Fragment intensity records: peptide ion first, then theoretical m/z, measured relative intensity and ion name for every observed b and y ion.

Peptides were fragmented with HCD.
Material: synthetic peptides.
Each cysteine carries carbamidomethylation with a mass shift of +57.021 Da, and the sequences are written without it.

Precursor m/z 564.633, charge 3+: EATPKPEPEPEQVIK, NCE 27
```
- 147.113  4 y1
- 201.087  7 b2
- 260.197  2 y2
- 302.135  2 b3
- 357.213  53 y6^2+
- 359.265  1 y3
- 470.261  16 y8^2+
- 487.324  4 y4
- 490.240  1 b9^2+
- 583.309  5 y10^2+
- 616.366  5 y5
- 647.356  5 y11^2+
- 695.882  19 y12^2+
- 713.419  100 y6
- 716.851  1 b13^2+
- 746.406  17 y13^2+
- 753.378  4 b7
- 781.925  2 y14^2+
- 842.462  4 y7
- 939.515  8 y8
- 979.473  3 b9
- 1068.557  1 y9
- 1165.610  7 y10
```

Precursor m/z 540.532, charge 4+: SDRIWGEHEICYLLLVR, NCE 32
```
- 175.119  13 y1
- 194.139  1 y3^2+
- 250.681  3 y4^2+
- 274.187  17 y2
- 307.223  1 y5^2+
- 359.167  1 b3
- 387.271  56 y3
- 461.875  1 b11^3+
- 472.251  1 b4
- 491.230  8 b8^2+
- 500.355  100 y4
- 555.752  40 b9^2+
- 612.294  38 b10^2+
- 613.440  15 y5
- 658.331  2 b5
- 692.309  76 b11^2+
- 715.352  2 b6
- 773.841  25 b12^2+
- 776.503  2 y6
- 830.383  7 b13^2+
- 844.395  3 b7
- 886.925  1 b14^2+
- 981.454  2 b8
- 1110.496  2 b9
- 1223.580  2 b10
```

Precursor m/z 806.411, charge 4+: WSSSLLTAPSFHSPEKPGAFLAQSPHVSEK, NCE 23
```
- 147.113  13 y1
- 274.119  29 b2
- 363.187  14 y3
- 448.183  5 b4
- 491.751  5 y9^2+
- 561.267  12 b5
- 599.315  5 y5
- 657.828  6 b12^2+
- 674.351  8 b6
- 682.685  6 y19^3+
- 696.367  20 y6
- 701.344  7 b13^2+
- 734.383  23 y14^2+
- 760.718  5 y21^3+
- 771.395  6 b22^3+
- 783.400  56 y7
- 793.069  60 y22^3+
- 798.431  11 y15^2+
- 816.748  30 y23^3+
- 846.436  5 b8
- 850.431  100 y24^3+
- 888.126  85 y25^3+
- 911.458  30 y8
- 911.478  30 y17^2+
- 925.820  26 y26^3+
- 954.831  42 y27^3+
- 954.994  17 y18^2+
- 982.495  23 y9
- 983.842  43 y28^3+
- 1012.852  41 y29^3+
- 1023.524  11 y19^2+
- 1026.177  5 b29^3+
- 1030.520  9 b10
- 1064.529  6 b20^2+
- 1095.579  11 y10
- 1156.589  8 b22^2+
- 1189.100  25 y22^2+
- 1224.619  6 y23^2+
- 1275.143  11 y24^2+
```

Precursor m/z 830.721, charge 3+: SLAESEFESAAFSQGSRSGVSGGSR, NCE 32
```
- 175.119  24 y1
- 201.123  50 b2
- 272.160  27 b3
- 401.203  9 b4
- 611.300  11 y13^2+
- 619.316  5 y7
- 706.348  6 y8
- 720.353  31 y15^2+
- 755.871  30 y16^2+
- 799.388  69 y17^2+
- 863.909  61 y18^2+
- 937.443  88 y19^2+
- 1001.964  46 y20^2+
- 1045.480  100 y21^2+
- 1110.002  32 y22^2+
- 1145.520  43 y23^2+
```

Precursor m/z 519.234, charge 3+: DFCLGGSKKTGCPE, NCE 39
```
- 148.060  20 y1
- 245.113  100 y2
- 263.103  7 b2
- 405.144  4 y3
- 410.205  1 y7^2+
- 423.133  5 b3
- 433.197  1 b8^2+
- 482.232  1 y9^2+
- 497.245  1 b9^2+
- 510.743  13 y10^2+
- 567.285  10 y11^2+
- 647.300  11 y12^2+
- 691.308  7 y6
- 819.403  3 y7
- 906.435  2 y8
- 963.456  2 y9
- 1020.478  15 y10
```